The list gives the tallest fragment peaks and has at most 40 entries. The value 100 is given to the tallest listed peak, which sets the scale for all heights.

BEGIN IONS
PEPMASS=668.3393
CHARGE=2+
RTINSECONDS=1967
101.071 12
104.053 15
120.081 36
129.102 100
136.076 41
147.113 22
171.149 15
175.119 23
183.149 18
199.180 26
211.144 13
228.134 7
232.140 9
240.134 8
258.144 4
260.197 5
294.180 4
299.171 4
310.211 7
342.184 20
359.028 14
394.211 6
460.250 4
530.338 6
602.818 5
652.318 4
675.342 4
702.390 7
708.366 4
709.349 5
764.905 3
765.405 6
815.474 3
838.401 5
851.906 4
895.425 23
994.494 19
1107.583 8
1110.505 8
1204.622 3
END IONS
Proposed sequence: MPIVGYNTPSTR (confidence 99%)
Modified residues: none; Elemental formula: C58H94N16O18S; Calculated mass: 1334.6653 Da; Mass error: -0.9 ppm; Matched intensity: 33%; Bonds covered: 8 of 11; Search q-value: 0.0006; Observed mass: 1334.664 Da; Order not fixed by the main ion series: N7-T8, P9-T11
Marked peaks:
  136.076 immonium Y
  175.119 y1
  895.425 y8
  342.184 b3
  994.494 y9
  104.053 immonium M
  1107.583 y10
  310.211 internal PIV
  602.818 y11++
  838.401 y7
  675.342 y6
  460.250 y4
  1204.622 y11

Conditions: Proteins were digested with trypsin. Instrument: Q Exactive HF.